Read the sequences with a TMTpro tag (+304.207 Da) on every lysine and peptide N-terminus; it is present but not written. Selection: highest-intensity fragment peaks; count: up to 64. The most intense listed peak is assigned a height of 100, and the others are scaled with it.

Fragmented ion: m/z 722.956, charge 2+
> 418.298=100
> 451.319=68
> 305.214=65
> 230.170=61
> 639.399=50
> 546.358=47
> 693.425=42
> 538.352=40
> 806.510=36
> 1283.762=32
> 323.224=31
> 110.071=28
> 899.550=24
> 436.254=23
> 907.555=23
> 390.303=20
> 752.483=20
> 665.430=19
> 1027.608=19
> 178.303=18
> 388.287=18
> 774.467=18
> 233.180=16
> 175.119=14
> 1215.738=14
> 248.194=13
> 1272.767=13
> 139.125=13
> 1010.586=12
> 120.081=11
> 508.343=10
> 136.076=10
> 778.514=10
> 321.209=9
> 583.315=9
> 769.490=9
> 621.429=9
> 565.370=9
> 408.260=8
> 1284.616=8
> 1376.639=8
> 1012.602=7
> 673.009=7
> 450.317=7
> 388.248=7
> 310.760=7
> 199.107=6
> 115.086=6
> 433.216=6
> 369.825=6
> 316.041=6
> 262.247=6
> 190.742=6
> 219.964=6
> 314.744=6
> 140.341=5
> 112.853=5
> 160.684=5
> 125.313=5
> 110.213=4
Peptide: LQFLTSK
Estimated confidence: very strong, 99%
Modified residues: only the fixed ones
Monoisotopic mass: 1443.8946 Da
Intensity explained: 54%
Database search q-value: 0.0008
Protein: Zinc finger protein 280C (Znf280c, Q6P3Y5)
Protein positions: 484-490
Protein's organism: Mus musculus
Stretches of unproven order: none
Identified fragments: 418.298 = b1+, 451.319 = y1+, 305.214 = intact tag, 639.399 = y3+, 546.358 = b2+, 693.425 = b3+, 538.352 = y2+, 806.510 = b4+, 899.550 = y5+, 907.555 = b5+, 390.303 = a1+, 752.483 = y4+, 665.430 = a3+, 1027.608 = y6+, 1010.586 = y6-NH3+, 120.081 = imm F, 778.514 = a4+

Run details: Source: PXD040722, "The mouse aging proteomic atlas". Sampled organism(s): Mus musculus. The sample: strain: C57BL/6J; genotype: wild type; mixed in run: ages 6, 15, 24 and 30 months. Protease used: trypsin. The instrument was Orbitrap Fusion Lumos.